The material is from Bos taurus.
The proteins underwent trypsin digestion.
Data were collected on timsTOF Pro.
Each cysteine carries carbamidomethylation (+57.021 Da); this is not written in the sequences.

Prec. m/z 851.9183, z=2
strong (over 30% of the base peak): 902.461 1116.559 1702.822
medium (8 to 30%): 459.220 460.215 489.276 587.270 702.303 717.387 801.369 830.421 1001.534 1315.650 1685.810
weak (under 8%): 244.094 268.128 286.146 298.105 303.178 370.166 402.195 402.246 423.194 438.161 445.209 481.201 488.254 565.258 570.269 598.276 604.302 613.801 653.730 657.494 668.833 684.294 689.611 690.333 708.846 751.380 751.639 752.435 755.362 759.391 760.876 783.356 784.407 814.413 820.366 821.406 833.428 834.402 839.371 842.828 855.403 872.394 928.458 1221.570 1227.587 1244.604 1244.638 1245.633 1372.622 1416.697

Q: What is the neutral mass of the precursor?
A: Neutral mass: 1701.822 Da; formula: (m/z − 1.00728) × 2.

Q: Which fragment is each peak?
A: 303.178: y2 +QR | 402.246: y3 +V | 489.276: y4 +S | 604.302: y5 +D | 717.387: y6 +L | 902.461: y8 +AN | 1001.534: y9 +V | 1116.559: y10 +D | 1244.638: y11 +Q | 1315.650: y12 +A | 1416.697: y13 +T | 708.846: y13++ | 759.391: y14++ +T | 459.220: b5 | 587.270: b6 +Q | 702.303: b7 +D | 801.369: b8 +V | 872.394: b9 +A | 286.146: y2-NH3 | 814.413: y7-NH3 | 1227.587: y11-NH3 | 613.801: y11-H2O++ | 370.166: b4-H2O | 684.294: b7-H2O | 783.356: b8-H2O | 1702.822: precursor | 402.195: int QTTA

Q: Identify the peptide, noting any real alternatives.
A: GQTTAQDVANLDSVQR (99%)

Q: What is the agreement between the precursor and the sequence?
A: Calc. m/z 851.9214, error -3.6 ppm.

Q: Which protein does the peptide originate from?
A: Epiplakin 1 (EPPK1, A0A3Q1LMV9), residues 589 to 604.

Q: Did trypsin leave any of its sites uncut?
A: Zero missed sites.

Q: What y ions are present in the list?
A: y2, y3, y4, y5, y6, y8, y9, y10, y11, y12, y13 and y14.